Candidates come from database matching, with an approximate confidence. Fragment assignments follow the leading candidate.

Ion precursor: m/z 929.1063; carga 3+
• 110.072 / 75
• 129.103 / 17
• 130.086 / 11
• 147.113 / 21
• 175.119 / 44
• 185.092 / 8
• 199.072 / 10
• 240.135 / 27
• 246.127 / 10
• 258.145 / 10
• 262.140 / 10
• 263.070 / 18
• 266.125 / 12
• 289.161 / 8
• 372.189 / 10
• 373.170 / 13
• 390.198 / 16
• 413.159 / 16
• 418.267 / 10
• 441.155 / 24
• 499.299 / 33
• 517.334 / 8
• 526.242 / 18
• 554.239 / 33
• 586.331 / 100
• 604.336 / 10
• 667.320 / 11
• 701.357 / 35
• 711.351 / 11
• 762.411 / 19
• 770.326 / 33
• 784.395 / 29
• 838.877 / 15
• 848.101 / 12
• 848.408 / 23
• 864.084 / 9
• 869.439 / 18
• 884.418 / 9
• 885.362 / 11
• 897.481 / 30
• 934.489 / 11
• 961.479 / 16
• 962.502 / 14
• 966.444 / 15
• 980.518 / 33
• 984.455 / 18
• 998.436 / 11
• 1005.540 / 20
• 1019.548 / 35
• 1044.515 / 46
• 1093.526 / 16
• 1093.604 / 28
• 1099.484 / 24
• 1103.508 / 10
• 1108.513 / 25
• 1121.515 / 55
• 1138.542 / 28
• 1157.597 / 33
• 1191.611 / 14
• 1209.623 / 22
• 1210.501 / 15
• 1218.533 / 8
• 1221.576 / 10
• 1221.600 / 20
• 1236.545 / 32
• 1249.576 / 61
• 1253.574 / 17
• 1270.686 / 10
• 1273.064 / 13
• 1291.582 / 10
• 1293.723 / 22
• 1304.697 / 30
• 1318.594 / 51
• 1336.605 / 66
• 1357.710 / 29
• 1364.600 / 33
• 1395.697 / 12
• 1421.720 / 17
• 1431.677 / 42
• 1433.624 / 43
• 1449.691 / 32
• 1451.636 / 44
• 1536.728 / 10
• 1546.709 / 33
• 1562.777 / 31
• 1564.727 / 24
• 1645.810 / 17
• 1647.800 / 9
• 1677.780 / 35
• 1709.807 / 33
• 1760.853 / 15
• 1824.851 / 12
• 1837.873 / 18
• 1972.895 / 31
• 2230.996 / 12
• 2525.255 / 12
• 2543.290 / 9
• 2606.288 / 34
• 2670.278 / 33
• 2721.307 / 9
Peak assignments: [(175.119, "y1"), (289.161, "y2"), (499.299, "y4"), (586.331, "y5"), (701.357, "y6"), (961.479, "y8"), (1108.513, "y9"), (1221.600, "y10"), (1421.720, "y12"), (2670.278, "y23"), (770.326, "b7"), (885.362, "b8"), (998.436, "b9"), (1099.484, "b10"), (1236.545, "b11"), (1364.600, "b12"), (1451.636, "b13"), (1564.727, "b14"), (1824.851, "b16"), (784.395, "y7-CH4SO"), (897.481, "y8-CH4SO"), (1044.515, "y9-CH4SO"), (1157.597, "y10-CH4SO"), (1270.686, "y11-CH4SO"), (1357.710, "y12-CH4SO"), (2606.288, "y23-CH4SO"), (1218.533, "b11-H2O"), (1433.624, "b13-H2O"), (1546.709, "b14-H2O"), (185.092, "a2"), (1336.605, "a12"), (1536.728, "a14"), (110.072, "imm. H")]
Proposed peptide: DPGSC[Carbamidomethyl]RPDITHQSLLM[Oxidation]LM[Oxidation]DSPLNR
Confidence in the match: 99%
Not ruled out: none close
Mods: carbamidomethylation on C5, oxidation on M16 and oxidation on M18
Formula: C114H189N35O40S3
Monoisotopic mass: 2784.2993 Da
Mass error: -0.8 ppm
Intensity explained: 44%
Cleavages seen: 16 of 23
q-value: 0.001
Source protein: 18S rRNA (pseudouridine-N1)-methyltransferase (LOC118262570, A0A2H1W0H8)
Residues: 71-94
Organism: Spodoptera frugiperda
Precursor neutral mass: 2784.297 Da

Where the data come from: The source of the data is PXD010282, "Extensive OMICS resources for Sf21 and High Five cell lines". Species in the dataset: Spodoptera frugiperda and Trichoplusia ni. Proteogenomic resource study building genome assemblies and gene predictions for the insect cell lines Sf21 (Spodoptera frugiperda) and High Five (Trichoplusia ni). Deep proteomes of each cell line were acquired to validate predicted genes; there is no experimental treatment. Experimental condition: strain: Sf21; material: cells; extract: tryptic peptides, high pH reversed-phase prefractionated; method: MaxQuant Andromeda peak list, HCD FTMS. Cleaved with trypsin. These are deconvoluted peaks, so an ion of higher charge, the precursor included, can appear at its 1+ m/z.